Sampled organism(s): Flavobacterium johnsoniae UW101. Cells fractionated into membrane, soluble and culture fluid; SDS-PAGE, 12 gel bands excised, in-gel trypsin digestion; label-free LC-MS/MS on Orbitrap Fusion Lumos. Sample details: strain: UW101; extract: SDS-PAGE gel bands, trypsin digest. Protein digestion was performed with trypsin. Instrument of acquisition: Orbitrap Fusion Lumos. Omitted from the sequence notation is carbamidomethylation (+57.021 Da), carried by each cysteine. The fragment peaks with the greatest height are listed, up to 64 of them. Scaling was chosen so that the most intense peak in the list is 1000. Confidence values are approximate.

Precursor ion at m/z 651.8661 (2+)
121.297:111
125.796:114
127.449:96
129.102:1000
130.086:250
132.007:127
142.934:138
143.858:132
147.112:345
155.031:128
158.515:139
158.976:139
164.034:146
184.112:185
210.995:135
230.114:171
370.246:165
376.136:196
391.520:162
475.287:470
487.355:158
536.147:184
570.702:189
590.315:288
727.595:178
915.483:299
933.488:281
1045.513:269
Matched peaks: y1 +K = 147.11, y4 +SIQ = 475.29, y5 +N[+0.9840] = 590.32, y8 +TIE = 933.49, b3 +KLQ = 370.25, b8 = 915.48, y1-H2O = 129.10, y1-NH3 = 130.09
Proposed peptides: {"KLQTIEN[+0.9840]SIQK": 0.95}
Formula: C56H99N15O20
Share of listed intensity explained: 50%
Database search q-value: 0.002
Protein match: Glyoxalase (Fjoh_2844, A5FG01)
Residues: 68-78
Taxon: Flavobacterium johnsoniae
Residues the ladder does not order: K1-Q3, T4-E6, I9-Q10